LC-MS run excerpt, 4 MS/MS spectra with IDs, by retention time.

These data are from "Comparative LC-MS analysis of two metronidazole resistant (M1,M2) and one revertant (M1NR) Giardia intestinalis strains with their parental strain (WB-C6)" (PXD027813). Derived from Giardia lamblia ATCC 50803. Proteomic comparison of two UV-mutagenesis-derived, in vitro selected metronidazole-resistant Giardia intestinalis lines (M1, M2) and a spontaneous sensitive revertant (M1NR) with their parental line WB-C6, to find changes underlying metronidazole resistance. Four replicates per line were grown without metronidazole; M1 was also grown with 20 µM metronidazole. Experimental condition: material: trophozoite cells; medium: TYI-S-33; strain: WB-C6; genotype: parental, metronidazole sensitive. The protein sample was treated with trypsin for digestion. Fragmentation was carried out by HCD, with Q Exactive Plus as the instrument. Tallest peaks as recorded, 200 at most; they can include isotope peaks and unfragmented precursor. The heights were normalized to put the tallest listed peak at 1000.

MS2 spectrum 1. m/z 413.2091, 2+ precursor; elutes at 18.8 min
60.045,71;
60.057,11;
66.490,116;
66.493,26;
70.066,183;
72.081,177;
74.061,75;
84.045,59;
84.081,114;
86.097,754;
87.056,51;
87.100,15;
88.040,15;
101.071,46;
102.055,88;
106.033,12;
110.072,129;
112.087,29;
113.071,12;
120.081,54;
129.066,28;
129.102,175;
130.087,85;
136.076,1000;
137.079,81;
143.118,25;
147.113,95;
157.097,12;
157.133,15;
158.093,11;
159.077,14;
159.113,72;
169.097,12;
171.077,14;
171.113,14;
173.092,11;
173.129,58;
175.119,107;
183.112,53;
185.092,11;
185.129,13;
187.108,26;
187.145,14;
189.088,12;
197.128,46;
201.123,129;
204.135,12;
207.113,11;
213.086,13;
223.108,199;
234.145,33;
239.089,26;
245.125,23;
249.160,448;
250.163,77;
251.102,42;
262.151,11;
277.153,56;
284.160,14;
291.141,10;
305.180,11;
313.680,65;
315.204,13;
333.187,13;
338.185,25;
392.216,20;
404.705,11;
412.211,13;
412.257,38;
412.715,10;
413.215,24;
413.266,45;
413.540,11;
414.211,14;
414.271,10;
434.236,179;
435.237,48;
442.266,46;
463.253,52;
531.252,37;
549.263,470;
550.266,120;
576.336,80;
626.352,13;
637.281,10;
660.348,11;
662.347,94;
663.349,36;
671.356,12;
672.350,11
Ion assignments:
136.08 → Y immonium
86.10 → L/I immonium
549.26 → y5
249.16 → a2
434.24 → y4
550.27 → y5 isotope
175.12 → y1
662.35 → y6
137.08 → Y immonium isotope
250.16 → a2 isotope
74.06 → T immonium
60.05 → S immonium
277.15 → b2
435.24 → y4 isotope
531.25 → y5-H2O
663.35 → y6 isotope
112.09 → R-NH3 immonium
245.13 → y2-NH3
87.10 → L/I immonium isotope
88.04 → D immonium
159.08 → int(AS)
333.19 → y3
173.09 → int(TA)
262.15 → y2
158.09 → y1-NH3
Possible peptides: {"YLDTASR": "99%"}

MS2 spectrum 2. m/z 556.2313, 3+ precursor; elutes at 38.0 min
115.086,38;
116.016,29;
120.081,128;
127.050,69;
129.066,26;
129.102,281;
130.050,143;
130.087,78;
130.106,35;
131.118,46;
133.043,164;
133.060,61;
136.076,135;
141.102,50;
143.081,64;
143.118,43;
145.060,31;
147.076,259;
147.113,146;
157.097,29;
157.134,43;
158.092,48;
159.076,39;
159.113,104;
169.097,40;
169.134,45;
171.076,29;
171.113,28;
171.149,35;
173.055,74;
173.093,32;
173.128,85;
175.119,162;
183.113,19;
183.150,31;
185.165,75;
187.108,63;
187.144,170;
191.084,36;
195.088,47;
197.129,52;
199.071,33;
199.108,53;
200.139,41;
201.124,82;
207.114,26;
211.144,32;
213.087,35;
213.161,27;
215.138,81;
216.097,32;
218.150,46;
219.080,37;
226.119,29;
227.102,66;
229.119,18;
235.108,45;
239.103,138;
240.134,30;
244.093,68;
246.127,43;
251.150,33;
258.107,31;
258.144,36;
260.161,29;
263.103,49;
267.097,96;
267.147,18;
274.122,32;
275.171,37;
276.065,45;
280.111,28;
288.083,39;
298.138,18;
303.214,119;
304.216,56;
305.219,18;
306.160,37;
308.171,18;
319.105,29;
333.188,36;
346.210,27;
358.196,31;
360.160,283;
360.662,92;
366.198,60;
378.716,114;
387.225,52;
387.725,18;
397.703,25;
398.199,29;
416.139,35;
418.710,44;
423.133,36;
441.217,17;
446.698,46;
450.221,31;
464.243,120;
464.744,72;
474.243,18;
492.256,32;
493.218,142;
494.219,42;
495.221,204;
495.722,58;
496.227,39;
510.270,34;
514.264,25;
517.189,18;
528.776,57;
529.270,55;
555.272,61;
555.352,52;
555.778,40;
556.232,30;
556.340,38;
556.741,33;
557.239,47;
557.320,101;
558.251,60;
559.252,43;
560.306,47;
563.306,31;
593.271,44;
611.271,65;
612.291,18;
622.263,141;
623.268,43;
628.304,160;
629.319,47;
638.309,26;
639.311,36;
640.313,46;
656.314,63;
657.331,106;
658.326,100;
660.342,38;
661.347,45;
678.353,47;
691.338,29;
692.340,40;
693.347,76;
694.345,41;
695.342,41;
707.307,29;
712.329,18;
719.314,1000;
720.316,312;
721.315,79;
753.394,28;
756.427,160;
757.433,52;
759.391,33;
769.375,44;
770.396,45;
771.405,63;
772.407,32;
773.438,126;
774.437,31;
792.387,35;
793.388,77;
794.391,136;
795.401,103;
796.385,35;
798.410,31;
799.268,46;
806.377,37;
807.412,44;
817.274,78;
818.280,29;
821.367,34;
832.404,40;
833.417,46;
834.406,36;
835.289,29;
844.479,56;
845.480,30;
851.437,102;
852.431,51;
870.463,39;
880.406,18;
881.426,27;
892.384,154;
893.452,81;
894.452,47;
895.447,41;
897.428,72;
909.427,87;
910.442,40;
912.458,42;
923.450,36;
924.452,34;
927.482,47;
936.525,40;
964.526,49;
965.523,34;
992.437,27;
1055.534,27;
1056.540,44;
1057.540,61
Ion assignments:
719.31 → y6
720.32 → y6 isotope
360.16 → y6++
133.04 → C(cam) immonium
175.12 → y1
493.22 → y4
622.26 → y5
360.66 → y6++ isotope
721.32 → y6 2nd isotope
817.27 → b9-H2O
173.06 → b2
244.09 → int(DGA)
158.09 → y1-NH3
623.27 → y5 isotope
494.22 → y4 isotope
832.40 → y7
288.08 → b3
333.19 → y3
416.14 → b5
145.06 → a2
556.23 → parent+++
835.29 → b9
818.28 → b9-H2O isotope
319.11 → int(GTC(cam))
992.44 → y8
517.19 → b6
Possible peptides: {"GDDGATGTC(cam)IPEC(cam)TGR": "90%"}

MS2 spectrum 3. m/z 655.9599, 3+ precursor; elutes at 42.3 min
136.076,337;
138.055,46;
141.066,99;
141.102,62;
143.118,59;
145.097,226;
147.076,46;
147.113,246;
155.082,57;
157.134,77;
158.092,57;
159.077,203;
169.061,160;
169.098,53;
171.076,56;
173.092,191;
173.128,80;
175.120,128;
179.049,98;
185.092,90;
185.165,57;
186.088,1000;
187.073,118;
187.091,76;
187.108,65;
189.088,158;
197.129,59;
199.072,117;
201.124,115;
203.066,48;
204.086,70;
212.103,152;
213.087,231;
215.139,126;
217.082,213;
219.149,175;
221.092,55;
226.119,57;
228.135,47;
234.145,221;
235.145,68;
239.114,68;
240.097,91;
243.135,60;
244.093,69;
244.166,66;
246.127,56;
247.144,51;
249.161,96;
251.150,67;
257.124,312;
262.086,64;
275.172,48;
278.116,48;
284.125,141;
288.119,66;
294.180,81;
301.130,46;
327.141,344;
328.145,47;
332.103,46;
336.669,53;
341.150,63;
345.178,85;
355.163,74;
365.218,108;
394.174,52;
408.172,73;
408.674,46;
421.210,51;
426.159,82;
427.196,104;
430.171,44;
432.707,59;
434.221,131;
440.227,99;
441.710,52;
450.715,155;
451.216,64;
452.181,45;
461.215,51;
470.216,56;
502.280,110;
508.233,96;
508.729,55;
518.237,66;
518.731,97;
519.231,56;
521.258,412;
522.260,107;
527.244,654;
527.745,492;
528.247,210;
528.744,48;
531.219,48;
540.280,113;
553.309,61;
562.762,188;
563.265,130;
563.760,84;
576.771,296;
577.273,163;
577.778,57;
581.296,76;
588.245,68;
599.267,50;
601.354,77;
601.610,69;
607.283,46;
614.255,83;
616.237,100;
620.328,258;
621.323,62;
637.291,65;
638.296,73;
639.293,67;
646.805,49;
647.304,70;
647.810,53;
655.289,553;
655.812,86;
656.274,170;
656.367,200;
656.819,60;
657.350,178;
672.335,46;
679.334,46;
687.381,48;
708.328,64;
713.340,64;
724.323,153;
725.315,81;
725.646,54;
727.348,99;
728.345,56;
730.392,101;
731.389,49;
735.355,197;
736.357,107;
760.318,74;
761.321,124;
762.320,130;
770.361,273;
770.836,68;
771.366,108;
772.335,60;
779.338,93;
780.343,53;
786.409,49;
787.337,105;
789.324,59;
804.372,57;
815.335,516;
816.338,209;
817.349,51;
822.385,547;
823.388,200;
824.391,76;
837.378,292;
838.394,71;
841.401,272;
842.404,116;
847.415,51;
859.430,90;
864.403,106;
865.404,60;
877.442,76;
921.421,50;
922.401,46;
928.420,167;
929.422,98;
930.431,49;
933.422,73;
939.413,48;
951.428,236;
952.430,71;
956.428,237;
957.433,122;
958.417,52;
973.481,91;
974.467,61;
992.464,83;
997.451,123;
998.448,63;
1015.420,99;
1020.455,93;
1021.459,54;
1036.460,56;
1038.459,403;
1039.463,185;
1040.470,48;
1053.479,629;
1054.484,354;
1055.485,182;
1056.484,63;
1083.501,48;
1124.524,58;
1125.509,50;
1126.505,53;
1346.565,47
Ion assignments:
822.39 → y8
815.34 → b7
521.26 → y5
1038.46 → y10
620.33 → y6
147.11 → y1
951.43 → y9
234.15 → y2
816.34 → b7 isotope
823.39 → y8 isotope
735.36 → y7
173.09 → y3-H2O++
1039.46 → y10 isotope
928.42 → b8
189.09 → b2
434.22 → y4
997.45 → b9-H2O
540.28 → b5
736.36 → y7 isotope
522.26 → y5 isotope
787.34 → a7
427.20 → b4
929.42 → b8 isotope
508.23 → b9++
1020.46 → y10-H2O
345.18 → y3-H2O
824.39 → y8 2nd isotope
933.42 → y9-H2O
408.17 → b7++
952.43 → y9 isotope
288.12 → int(SAE)
637.29 → b6-H2O
998.45 → b9-H2O isotope
804.37 → y8-H2O
171.08 → b2-H2O
1021.46 → y10-H2O isotope
930.43 → b8 2nd isotope
1040.47 → y10 2nd isotope
1346.57 → b12
408.67 → b7++ isotope
Possible peptides: {"STTHIDC(cam)ISESDVSAESK": "99%"}

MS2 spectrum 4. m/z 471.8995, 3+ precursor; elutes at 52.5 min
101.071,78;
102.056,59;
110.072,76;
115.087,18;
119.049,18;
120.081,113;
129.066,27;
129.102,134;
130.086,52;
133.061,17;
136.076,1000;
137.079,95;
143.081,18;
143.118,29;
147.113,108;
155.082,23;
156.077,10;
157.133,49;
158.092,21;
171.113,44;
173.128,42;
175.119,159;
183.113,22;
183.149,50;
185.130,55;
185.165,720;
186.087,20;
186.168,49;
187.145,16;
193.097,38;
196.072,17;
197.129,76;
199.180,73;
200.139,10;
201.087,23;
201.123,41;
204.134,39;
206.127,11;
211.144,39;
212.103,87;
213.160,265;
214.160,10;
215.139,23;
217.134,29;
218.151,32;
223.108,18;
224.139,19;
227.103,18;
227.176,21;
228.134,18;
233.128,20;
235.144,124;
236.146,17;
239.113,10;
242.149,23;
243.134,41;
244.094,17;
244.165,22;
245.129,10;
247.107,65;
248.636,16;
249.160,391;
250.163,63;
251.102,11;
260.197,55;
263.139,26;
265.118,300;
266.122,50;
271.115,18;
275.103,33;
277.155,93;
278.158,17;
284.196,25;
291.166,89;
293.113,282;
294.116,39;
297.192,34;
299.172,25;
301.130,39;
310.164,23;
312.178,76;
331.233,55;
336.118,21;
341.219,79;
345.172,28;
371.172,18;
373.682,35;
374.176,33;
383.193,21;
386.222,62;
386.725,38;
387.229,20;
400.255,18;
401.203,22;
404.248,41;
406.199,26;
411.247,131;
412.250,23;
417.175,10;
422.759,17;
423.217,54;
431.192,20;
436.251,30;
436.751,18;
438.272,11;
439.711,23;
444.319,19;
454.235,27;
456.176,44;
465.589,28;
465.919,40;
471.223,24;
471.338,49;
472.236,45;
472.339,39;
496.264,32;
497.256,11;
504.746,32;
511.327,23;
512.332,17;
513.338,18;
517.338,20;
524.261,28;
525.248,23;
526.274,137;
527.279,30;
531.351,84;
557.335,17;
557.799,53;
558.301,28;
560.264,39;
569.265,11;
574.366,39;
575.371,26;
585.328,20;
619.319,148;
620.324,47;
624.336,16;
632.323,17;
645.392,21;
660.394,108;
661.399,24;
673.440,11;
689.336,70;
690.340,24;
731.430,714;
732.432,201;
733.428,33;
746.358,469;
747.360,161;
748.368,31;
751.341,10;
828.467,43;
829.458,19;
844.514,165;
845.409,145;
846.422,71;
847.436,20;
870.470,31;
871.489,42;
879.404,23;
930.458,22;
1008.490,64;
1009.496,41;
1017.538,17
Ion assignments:
136.08 → Y immonium
746.36 → y6
249.16 → a2
747.36 → y6 isotope
175.12 → y1
526.27 → y4
411.25 → y3
137.08 → Y immonium isotope
277.16 → b2
312.18 → y2
110.07 → H immonium
689.34 → y5
1008.49 → y8
250.16 → a2 isotope
102.06 → E immonium
423.22 → y7++
456.18 → int(YEY)
1009.50 → y8 isotope
560.26 → y9-H2O++
373.68 → y6++
504.75 → y8++
748.37 → y6 2nd isotope
527.28 → y4 isotope
345.17 → y5++
406.20 → b3
690.34 → y5 isotope
412.25 → y3 isotope
158.09 → y1-NH3
336.12 → int(GYD)
278.16 → b2 isotope
206.13 → y3++
569.27 → b4
Possible peptides: {"LYEYVGYDVHR": "99%"}